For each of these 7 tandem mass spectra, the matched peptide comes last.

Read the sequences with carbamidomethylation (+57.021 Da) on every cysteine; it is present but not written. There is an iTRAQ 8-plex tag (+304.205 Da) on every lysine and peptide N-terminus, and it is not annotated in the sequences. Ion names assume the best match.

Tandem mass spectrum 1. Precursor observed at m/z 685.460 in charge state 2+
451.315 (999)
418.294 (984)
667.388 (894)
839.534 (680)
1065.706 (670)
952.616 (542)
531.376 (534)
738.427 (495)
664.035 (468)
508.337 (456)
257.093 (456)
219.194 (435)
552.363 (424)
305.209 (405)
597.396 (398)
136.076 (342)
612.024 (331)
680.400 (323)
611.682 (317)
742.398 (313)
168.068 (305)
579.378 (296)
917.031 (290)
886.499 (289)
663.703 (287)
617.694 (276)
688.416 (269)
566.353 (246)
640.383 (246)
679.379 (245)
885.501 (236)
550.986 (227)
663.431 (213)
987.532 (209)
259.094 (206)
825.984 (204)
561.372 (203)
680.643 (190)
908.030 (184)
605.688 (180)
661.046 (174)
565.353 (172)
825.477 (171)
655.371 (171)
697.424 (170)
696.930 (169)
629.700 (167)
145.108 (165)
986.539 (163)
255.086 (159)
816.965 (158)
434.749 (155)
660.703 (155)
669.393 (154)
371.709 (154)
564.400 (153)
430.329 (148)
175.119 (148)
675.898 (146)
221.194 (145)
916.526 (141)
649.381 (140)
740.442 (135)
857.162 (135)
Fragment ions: 418.294 = b1, 839.534 = y7, 952.616 = y8, 531.376 = b2, 305.209 = tag ion, 175.119 = y1
Best hit: LIPLEILVR - probable
Intensity explained: 17%; Cleavages seen: 3 of 8; Organism: Phaeodactylum tricornutum

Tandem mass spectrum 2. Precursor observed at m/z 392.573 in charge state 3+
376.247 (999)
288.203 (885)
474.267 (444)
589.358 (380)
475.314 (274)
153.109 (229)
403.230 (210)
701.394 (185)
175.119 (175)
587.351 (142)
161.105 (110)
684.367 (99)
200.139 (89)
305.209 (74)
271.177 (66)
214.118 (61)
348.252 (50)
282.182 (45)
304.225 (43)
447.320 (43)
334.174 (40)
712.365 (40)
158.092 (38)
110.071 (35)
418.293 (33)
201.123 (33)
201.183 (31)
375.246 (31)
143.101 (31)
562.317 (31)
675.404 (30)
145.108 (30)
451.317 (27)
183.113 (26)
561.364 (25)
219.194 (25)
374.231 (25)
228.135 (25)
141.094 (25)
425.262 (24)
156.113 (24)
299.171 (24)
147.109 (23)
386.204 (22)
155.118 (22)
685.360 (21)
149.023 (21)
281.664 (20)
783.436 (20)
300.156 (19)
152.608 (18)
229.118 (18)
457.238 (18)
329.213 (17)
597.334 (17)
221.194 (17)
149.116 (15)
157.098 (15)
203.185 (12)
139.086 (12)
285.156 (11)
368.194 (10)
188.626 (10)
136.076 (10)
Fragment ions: 376.247 = b1, 288.203 = y2, 474.267 = y4, 589.358 = b3, 475.314 = b2, 403.230 = y3, 701.394 = y6, 175.119 = y1, 587.351 = y5, 684.367 = y6-NH3, 200.139 = NI-CO internal, 271.177 = y2-NH3, 214.118 = VN internal, 348.252 = a1, 447.320 = a2, 158.092 = y1-NH3, 201.123 = DL-CO internal, 561.364 = a3, 228.135 = NI internal, 299.171 = NIA internal, 386.204 = y3-NH3, 783.436 = y7-NH3, 300.156 = IAD internal, 229.118 = DL internal, 457.238 = y4-NH3
Best hit: AVNIADLR - secure
Intensity explained: 77%; Cleavages seen: 7 of 7; Organism: Phaeodactylum tricornutum

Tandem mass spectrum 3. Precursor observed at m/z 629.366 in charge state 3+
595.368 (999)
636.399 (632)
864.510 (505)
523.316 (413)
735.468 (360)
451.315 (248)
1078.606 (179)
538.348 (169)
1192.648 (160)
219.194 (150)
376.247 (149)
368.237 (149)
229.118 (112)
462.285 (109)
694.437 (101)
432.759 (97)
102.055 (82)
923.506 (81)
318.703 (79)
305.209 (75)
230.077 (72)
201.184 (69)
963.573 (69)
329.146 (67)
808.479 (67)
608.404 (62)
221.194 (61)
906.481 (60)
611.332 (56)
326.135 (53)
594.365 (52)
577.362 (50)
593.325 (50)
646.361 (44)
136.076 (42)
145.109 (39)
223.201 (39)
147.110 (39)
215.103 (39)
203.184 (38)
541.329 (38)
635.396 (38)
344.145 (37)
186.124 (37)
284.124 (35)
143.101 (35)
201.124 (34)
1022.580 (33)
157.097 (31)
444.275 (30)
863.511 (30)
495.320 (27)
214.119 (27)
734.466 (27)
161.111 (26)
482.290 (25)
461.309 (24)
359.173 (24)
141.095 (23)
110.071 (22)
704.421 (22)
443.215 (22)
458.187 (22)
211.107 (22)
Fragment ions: 595.368 = y3, 636.399 = b3, 864.510 = b5, 523.316 = b2, 735.468 = b4, 451.315 = y1, 1078.606 = b7, 538.348 = y2, 1192.648 = b8, 376.247 = b1, 229.118 = VE internal, 694.437 = y4, 102.055 = imm(E), 923.506 = y6, 305.209 = tag ion, 230.077 = DN internal, 963.573 = b6, 329.146 = VDN internal, 808.479 = y5, 608.404 = a3, 906.481 = y6-NH3, 326.135 = EVD-H2O internal, 577.362 = y3-H2O, 215.103 = VD internal, 344.145 = EVD internal, 186.124 = NV-CO internal, 201.124 = VE-CO internal, 1022.580 = y7, 157.097 = VG internal, 495.320 = a2, 214.119 = NV internal, 443.215 = VEVD internal, 458.187 = EVDN internal, 211.107 = VE-H2O internal
Best hit: AFIVEVDNVGSK - secure
Intensity explained: 77%; Cleavages seen: 11 of 11; Organism: Phaeodactylum tricornutum

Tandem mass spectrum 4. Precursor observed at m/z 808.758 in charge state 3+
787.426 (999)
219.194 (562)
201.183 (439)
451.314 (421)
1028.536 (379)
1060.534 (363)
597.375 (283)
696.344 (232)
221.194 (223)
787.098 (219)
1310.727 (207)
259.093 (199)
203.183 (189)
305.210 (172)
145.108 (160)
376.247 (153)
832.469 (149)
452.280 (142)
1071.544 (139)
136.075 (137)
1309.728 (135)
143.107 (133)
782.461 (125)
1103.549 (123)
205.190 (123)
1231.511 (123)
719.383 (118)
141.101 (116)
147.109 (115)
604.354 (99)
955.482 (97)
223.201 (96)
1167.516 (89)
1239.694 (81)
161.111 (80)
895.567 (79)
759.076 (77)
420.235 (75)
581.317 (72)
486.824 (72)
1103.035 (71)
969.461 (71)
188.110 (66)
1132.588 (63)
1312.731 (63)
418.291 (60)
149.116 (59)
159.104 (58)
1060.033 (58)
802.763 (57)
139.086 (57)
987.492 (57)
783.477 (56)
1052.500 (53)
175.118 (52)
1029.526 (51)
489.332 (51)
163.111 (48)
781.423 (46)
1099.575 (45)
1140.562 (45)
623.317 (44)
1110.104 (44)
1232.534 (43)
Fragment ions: 787.426 = precursor-CH4SO+++, 451.314 = y1, 597.375 = y4++, 696.344 = b3, 305.210 = tag ion, 452.280 = b1, 136.075 = imm(Y), 1231.511 = b7, 1167.516 = b7-CH4SO, 581.317 = b2, 969.461 = b5, 802.763 = precursor-H2O+++, 987.492 = b10++, 1052.500 = b6-CH4SO
Best hit: FEDLCM(+15.99)DYFKK - secure
Intensity explained: 32%; Cleavages seen: 6 of 10; Organism: Phaeodactylum tricornutum

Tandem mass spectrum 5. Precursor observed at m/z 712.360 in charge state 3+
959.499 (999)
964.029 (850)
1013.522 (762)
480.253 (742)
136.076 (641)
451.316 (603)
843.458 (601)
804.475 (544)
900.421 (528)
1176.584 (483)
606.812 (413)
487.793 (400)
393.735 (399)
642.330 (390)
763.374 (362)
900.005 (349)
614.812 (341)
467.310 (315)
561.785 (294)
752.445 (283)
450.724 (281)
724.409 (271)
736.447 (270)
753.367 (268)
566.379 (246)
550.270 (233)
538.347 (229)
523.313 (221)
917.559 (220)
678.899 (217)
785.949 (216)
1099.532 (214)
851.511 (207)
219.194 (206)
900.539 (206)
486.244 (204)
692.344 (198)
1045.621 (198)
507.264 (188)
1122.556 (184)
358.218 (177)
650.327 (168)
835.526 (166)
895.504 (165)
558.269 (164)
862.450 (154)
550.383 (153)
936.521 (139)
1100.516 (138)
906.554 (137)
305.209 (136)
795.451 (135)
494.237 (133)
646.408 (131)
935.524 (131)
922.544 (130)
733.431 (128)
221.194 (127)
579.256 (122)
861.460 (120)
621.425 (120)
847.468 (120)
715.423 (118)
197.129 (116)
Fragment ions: 959.499 = y9, 1013.522 = b6, 480.253 = y9++, 136.076 = imm(Y), 1176.584 = b7, 763.374 = y7, 561.785 = y10++, 753.367 = b4, 692.344 = y6, 1122.556 = y10, 895.504 = y9-CH4SO, 862.450 = y8, 579.256 = y5
Best hit: M(+15.99)TAEFIYPVAIEAGM(+15.99)R - probable
Intensity explained: 30%; Cleavages seen: 7 of 15; Organism: Phaeodactylum tricornutum

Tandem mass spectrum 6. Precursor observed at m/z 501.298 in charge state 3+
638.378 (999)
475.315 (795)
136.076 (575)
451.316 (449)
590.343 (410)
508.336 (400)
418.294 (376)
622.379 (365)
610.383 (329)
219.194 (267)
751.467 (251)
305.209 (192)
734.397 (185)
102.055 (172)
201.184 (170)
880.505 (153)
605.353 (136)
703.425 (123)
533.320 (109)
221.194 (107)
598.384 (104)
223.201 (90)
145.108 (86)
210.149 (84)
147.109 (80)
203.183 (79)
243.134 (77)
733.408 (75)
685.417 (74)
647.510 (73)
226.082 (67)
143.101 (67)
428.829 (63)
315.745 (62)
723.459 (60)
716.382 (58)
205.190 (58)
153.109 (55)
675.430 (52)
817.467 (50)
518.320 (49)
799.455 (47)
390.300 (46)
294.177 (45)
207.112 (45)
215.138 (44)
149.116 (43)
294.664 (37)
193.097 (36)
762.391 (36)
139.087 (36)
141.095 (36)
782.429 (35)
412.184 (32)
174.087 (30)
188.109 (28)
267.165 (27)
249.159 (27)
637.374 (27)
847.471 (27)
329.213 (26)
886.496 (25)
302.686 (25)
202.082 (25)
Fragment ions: 638.378 = b3, 475.315 = b2, 136.076 = imm(Y), 451.316 = y1, 508.336 = y2, 418.294 = b1, 622.379 = y3, 610.383 = a3, 751.467 = b4, 305.209 = tag ion, 734.397 = y4-NH3, 102.055 = imm(E), 880.505 = b5, 605.353 = y3-NH3, 243.134 = LE internal, 733.408 = y4-H2O, 390.300 = a1, 215.138 = LE-CO internal, 847.471 = y5-NH3
Best hit: LGYLENGK - secure
Intensity explained: 64%; Cleavages seen: 7 of 7; Organism: Phaeodactylum tricornutum

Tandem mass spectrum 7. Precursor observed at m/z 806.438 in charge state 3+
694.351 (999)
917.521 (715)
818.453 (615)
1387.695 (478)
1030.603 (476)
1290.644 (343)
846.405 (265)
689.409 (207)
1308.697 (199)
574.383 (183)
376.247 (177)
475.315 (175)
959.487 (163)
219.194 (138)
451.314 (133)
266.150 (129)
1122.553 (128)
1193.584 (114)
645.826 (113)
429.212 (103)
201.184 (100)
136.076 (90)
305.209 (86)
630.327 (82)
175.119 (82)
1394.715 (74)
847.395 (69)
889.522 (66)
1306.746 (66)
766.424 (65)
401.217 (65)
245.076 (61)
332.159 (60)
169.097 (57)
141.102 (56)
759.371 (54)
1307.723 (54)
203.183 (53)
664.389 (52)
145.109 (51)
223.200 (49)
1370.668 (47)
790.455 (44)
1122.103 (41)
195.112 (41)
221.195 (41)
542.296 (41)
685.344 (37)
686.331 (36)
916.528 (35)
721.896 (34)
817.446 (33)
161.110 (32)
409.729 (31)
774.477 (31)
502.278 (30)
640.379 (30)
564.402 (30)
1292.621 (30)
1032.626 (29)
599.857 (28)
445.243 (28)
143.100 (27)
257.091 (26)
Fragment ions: 694.351 = y12++, 917.521 = b6, 818.453 = b5, 1387.695 = y12, 1030.603 = b7, 1290.644 = y11, 846.405 = y7, 689.409 = b4, 574.383 = b3, 376.247 = b1, 475.315 = b2, 959.487 = y8, 266.150 = PPA internal, 1122.553 = y9, 1193.584 = y10, 645.826 = y11++, 429.212 = PPAY internal, 136.076 = imm(Y), 305.209 = tag ion, 630.327 = y5, 175.119 = y1, 889.522 = a6, 245.076 = DE internal, 332.159 = PAY internal, 169.097 = PA internal, 141.102 = PA-CO internal, 759.371 = y6, 1370.668 = y12-NH3, 790.455 = a5, 195.112 = PP internal, 542.296 = PPAYL internal, 685.344 = y12-H2O++, 502.278 = y4, 445.243 = PAYL internal
Best hit: AVVDEVLPPAYLSEQNNVR - secure
Intensity explained: 79%; Cleavages seen: 16 of 18; Organism: Phaeodactylum tricornutum

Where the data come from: Derived from Phaeodactylum tricornutum. The protein sample was treated with trypsin for digestion. Analysis was carried out on LTQ Orbitrap Velos.